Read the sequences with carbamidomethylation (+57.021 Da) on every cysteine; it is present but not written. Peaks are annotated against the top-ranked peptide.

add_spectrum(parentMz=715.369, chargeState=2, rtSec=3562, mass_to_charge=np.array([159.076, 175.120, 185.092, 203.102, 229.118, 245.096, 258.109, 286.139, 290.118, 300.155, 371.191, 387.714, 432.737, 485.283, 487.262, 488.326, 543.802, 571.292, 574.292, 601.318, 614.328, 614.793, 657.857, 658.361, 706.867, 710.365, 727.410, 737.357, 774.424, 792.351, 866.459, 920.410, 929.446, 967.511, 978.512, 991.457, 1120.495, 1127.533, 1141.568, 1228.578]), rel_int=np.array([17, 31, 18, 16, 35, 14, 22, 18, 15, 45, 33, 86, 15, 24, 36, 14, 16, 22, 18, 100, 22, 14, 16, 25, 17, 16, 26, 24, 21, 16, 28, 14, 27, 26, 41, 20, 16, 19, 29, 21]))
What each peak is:
ion	m/z
y(7)+	774.424
y(7)++	387.714
y(12)++	601.318
b(2)+ +ID	229.118
b(3)+ +A	300.155
b(4)+ +A	371.191
y(9)-NH3+	929.446
prec-NH3++	706.867
DAA internal	258.109
IGD internal	286.139
Rank 1: IDAAIGDGSALRRD - probable
Mods: none
Formula: C58H100N20O22
Calculated mass: 1428.7321 Da
Matched intensity: 39%
Organism: Ruegeria pomeroyi
Observed mass: 1428.723 Da
Further peaks fit a co-eluting peptide: SAMYGGHIEGVGPR, charge 2, m/z 715.84; its peaks: b(2)+ 159.076, y(1)+ 175.120, b(3)+ 290.118, y(5)+ 485.283, y(6)+ 614.328, y(7)+ 727.410, y(10)+ 978.512, y(11)+ 1141.568

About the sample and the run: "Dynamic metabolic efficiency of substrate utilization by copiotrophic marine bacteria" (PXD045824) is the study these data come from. Organisms in this study: Alteromonas macleodii and Ruegeria pomeroyi DSS-3. Sample details: strain: DSS-3; material: cells; medium: acetate. Digestion was done with trypsin. For these measurements the instrument was Orbitrap Fusion.